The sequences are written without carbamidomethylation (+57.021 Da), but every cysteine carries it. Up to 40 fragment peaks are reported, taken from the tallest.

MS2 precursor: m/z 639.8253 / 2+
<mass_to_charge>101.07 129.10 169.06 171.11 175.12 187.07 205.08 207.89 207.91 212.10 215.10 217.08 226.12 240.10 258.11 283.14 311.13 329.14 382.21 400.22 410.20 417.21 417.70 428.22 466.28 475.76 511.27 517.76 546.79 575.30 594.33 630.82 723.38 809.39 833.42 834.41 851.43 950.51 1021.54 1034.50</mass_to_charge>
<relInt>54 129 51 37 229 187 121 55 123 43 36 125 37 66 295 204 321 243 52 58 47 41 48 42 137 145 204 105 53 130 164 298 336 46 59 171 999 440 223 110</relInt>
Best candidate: EGAAVQEQYKR (prob. 0.99)
PTMs: none | Calculated mass: 1277.6364 Da | Matched intensity: 81% | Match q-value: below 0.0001 | Protein: Glycosyl transferase (RAM_01175, A0A9R0U5N7) | Organism: Amycolatopsis mediterranei | Order not shown by the fragments: Y9-K10
Assignments:
175.12: y1
466.28: y3
594.33: y4
723.38: y5
851.43: y6
950.51: y7
475.76: y7++
1021.54: y8
511.27: y8++
546.79: y9++
575.30: y10++
187.07: b2
258.11: b3
329.14: b4
428.22: b5
833.42: y6-H2O
834.41: y6-NH3
417.21: y6-H2O++
417.70: y6-NH3++
169.06: b2-H2O
240.10: b3-H2O
311.13: b4-H2O
410.20: b5-H2O
400.22: a5
630.82: prec-H2O++
171.11: int(AV)
101.07: immonium Q

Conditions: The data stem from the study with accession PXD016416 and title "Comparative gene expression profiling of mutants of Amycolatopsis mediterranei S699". Species: Amycolatopsis mediterranei S699. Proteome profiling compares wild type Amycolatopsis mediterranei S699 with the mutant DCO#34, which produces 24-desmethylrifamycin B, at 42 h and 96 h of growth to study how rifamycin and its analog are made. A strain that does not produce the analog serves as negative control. Proteolysis: trypsin. Acquisition instrument: Q Exactive.